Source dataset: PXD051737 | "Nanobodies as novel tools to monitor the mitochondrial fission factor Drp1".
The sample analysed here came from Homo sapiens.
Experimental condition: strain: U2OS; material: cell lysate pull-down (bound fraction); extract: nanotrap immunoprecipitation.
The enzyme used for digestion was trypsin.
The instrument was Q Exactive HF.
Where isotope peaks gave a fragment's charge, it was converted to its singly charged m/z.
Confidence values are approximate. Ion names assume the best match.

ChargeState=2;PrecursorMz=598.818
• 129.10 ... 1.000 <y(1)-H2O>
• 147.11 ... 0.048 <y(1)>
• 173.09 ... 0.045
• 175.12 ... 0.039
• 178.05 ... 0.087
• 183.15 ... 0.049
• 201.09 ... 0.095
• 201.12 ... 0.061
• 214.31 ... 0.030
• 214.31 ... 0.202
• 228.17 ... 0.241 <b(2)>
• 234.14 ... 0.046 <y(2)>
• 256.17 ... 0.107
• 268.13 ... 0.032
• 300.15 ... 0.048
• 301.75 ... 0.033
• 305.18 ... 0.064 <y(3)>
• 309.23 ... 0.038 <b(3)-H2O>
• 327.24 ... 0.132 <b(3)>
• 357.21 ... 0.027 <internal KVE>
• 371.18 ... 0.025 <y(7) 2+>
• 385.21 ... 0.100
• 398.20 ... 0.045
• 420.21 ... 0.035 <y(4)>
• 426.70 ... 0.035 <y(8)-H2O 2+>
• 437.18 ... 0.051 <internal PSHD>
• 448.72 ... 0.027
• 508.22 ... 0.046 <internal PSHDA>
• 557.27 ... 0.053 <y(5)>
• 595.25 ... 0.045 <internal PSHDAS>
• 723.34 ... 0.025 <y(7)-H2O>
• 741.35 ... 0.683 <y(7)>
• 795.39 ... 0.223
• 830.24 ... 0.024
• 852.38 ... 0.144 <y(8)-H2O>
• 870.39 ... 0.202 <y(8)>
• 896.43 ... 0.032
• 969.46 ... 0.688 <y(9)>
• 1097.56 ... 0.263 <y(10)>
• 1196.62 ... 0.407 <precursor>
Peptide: VKVEPSHDASK (near certain, 99%)
PTMs: none
Elemental formula: C51H85N15O18
Intensity explained: 77%
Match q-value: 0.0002
Taxon: Homo sapiens
Order taken from the database: P5-S6